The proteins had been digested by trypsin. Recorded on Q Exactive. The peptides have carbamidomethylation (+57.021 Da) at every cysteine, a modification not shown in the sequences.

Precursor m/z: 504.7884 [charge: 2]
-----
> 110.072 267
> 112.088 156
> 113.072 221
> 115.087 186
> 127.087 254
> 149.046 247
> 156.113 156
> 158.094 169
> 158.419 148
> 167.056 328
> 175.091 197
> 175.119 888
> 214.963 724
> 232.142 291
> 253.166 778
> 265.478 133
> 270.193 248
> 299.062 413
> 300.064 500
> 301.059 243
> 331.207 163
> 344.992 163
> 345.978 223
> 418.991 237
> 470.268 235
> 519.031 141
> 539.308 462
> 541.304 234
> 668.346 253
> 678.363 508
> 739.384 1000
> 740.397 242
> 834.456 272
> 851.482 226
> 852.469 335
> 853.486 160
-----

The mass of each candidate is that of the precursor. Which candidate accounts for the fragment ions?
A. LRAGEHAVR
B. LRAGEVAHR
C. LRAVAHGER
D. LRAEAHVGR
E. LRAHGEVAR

Option D, LRAEAHVGR. b and y ions that find a matching peak: 5 for A, 5 for B, 5 for C, 11 for D and 5 for E.

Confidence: very high, 99%
Peak labels: imm. H = 110.072, imm. R-NH3 = 112.088, y1-NH3 = 158.094, y1 = 175.119, y2 = 232.142, b2-NH3 = 253.166, b2 = 270.193, y3 = 331.207, b4 = 470.268, y5 = 539.308, b5 = 541.304, y6 = 668.346, b6 = 678.363, y7 = 739.384, b8 = 834.456